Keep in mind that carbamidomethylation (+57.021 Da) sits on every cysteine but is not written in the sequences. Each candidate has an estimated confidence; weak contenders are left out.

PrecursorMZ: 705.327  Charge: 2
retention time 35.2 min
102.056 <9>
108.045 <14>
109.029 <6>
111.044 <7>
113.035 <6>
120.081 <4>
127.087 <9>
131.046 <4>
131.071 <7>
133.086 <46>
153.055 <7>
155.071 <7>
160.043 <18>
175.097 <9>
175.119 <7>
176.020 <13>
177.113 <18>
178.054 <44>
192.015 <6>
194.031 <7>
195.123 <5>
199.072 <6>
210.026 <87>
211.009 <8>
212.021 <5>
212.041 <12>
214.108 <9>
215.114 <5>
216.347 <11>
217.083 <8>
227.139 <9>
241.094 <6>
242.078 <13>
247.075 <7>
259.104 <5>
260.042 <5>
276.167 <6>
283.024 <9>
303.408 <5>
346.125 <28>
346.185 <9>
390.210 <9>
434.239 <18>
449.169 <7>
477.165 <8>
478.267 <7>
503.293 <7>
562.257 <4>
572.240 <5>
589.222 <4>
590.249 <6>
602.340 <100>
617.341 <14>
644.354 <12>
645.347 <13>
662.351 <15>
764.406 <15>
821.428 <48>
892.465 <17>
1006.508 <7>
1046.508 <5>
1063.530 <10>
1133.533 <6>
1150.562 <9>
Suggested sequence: (+43.01)-SESGNAGFNLNTR
Estimated confidence: fairly confident, 90%
Theoretical neutral mass: 1408.6331 Da
Bond coverage: 12 of 12
Residues whose order the peaks leave open: none
Annotation:
- immonium E, 102.056
- immonium F, 120.081
- b1, 131.046
- y1, 175.119
- int SGN-H2O, 241.094
- b2-H2O, 242.078
- int SGN, 259.104
- y2, 276.167
- y3, 390.210
- y4, 503.293
- b6, 589.222
- y5, 617.341
- y6, 764.406
- y7, 821.428
- y8, 892.465
- y9, 1006.508
- y10-NH3, 1046.508
- y10, 1063.530
- y11-NH3, 1133.533
- y11, 1150.562

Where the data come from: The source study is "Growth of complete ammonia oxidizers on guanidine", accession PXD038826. Sample species: Candidatus Nitrospira inopinata. Protein digestion was performed with trypsin. Instrument: Q Exactive HF (fragmentation by HCD).